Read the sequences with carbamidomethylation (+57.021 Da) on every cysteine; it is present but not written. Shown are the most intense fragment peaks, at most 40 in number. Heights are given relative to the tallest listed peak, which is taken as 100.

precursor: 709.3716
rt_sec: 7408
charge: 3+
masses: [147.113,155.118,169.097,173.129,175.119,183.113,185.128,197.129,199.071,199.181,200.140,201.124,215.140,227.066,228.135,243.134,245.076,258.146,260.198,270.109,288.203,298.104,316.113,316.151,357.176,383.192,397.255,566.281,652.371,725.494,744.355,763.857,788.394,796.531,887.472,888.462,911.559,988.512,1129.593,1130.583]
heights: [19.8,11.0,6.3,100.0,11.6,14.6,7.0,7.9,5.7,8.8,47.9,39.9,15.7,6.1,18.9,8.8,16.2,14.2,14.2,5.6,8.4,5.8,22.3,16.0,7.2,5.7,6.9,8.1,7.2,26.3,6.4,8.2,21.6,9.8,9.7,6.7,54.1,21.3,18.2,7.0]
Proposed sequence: NIEILNYHPTHYEELLK, 90%
Mods: none
Chemical formula: C98H148N24O29
Calculated monoisotopic mass: 2125.0844 Da
Explained intensity: 19%
Bond coverage: 5 of 16
Residues the ladder does not order: N1-I2, I4-H8, P9-L15
Annotation: 147.113 (y1); 260.198 (y2); 1129.593 (y9); 228.135 (b2); 357.176 (b3); 200.140 (a2)

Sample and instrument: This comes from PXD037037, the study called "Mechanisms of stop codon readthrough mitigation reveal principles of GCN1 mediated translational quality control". The study's record names Caenorhabditis elegans and Homo sapiens. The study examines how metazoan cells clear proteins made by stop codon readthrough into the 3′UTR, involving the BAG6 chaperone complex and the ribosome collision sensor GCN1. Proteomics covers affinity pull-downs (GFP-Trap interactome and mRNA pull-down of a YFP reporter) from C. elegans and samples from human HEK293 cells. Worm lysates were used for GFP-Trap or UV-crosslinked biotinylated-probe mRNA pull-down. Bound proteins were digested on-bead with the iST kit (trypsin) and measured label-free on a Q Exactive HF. Proteins were subjected to digestion with trypsin. Instrument: Q Exactive HF; fragmentation: HCD.